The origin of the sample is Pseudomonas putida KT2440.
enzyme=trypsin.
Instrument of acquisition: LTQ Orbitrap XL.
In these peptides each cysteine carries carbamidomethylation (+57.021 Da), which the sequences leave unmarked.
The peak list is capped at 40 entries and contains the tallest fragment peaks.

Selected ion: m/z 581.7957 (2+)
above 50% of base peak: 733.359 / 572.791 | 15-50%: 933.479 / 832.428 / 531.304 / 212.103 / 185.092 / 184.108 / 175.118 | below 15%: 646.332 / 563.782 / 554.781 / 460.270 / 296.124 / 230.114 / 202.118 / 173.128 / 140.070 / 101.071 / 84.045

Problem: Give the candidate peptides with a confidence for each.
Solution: QTTVSDAWVR (confident)

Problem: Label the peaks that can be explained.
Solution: imm. Q-NH3 84.045 | a1 101.071 | y1 175.118 | a2 202.118 | b2-H2O 212.103 | b2 230.114 | y3 460.270 | y4 531.304 | prec-H2O++ 572.791 | y5 646.332 | y6 733.359 | y7 832.428 | y8 933.479

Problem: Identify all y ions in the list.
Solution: y1, y3, y4, y5, y6, y7 and y8.

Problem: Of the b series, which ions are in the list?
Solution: b2.

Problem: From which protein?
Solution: Transporter (PP_2380, Q88KB0), residues 25 to 34.